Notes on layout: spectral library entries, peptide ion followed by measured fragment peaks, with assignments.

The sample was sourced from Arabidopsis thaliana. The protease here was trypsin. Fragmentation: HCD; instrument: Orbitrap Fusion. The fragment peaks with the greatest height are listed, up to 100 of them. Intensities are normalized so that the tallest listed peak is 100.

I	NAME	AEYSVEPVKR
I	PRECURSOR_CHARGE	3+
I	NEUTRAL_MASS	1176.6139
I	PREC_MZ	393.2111
84.0438(8) [imm E-H2O]
86.0960(3)
102.0543(33) [imm E]
109.6102(2)
112.8379(2)
115.0855(2)
116.0699(2)
119.0483(3)
128.0692(2)
129.1017(10)
136.0750(83) [imm Y]
154.5237(2)
155.0807(16)
159.1121(27) [internal SV-CO]
169.1328(4) [internal PV-CO]
173.0760(4)
173.0914(61) [a2]
175.1180(32) [y1]
178.0858(6)
178.9504(2)
181.6319(8)
187.1067(18) [internal SV]
197.1277(5) [internal PV]
201.0864(20) [b2]
201.1223(5) [internal VE-CO]
223.1071(21) [internal YS-CO]
229.1184(5) [internal VE]
233.0920(8) [internal YS-H2O]
243.3456(3)
247.1064(10)
250.1703(9) [y4^2]
251.1015(12) [internal YS]
265.1179(13) [internal EY-CO]
286.1864(10) [y2-NH3]
290.1482(3)
293.1152(3) [internal EY]
299.2111(3)
303.2134(9) [y2]
305.6863(16) [y5-H2O^2]
332.1584(7)
402.2831(8) [y3]
407.7420(10) [y7^2]
482.3068(8) [y4-NH3]
499.3340(100) [y4]
499.3989(2)
610.3664(12) [y5-H2O]
628.3765(38) [y5]
688.3925(4)
727.4458(27) [y6]
728.4373(8)
814.4774(32) [y7]
Chance of being right: 99%

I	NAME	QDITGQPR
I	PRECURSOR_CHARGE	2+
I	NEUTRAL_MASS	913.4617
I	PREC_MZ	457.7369
84.0442(17) [imm Q-NH3]
84.0806(5)
86.0961(65) [imm L/I]
101.0706(15) [a1]
110.0711(5)
129.1022(10)
136.0753(10)
151.2588(5)
175.1194(9) [y1]
181.0601(7)
181.6276(11)
198.0875(16)
201.1229(5)
215.1389(8) [internal IT]
216.0981(7) [a2]
226.0822(33) [b2-H2O]
227.0662(10) [b2-NH3]
235.1444(6)
244.0929(16) [b2]
255.1454(31) [y2-NH3]
272.1724(31) [y2]
294.1449(6)
312.1561(9)
339.1654(5) [b3-H2O]
340.1479(5) [b3-NH3]
400.2268(17) [y3]
441.1977(8) [b4-NH3]
448.7333(57) [prec-H2O^2]
514.2686(6)
524.2739(6)
558.3004(100) [y5]
625.2969(7) [b6-H2O]
671.3844(46) [y6]
786.4121(15) [y7]
Chance of being right: 99%

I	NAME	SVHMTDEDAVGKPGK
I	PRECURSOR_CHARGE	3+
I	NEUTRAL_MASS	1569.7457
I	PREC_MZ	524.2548
103.6725(5)
105.5468(6)
110.0711(14) [imm H]
112.8911(5)
117.4201(5)
129.1020(24) [y1-H2O]
147.1128(11) [y1]
149.1783(7)
159.1130(10) [a2]
178.0001(7)
181.6279(15)
186.1237(19) [y2-H2O]
204.1339(12) [y2]
252.6326(7)
269.1076(13) [internal HM]
293.1875(10) [y6^2]
301.1873(100) [y3]
306.1560(14) [b3-H2O]
324.1666(18) [b3]
458.6777(10)
485.1790(12) [internal HMTD]
486.3040(76) [y5]
585.3738(30) [y6]
656.4131(12) [y7]
662.3141(10)
671.2861(12) [b6]
729.2522(11)
800.3109(13)
897.3478(9) [b8-H2O]
915.3525(24) [b8]
986.3917(19) [b9]
Chance of being right: 99%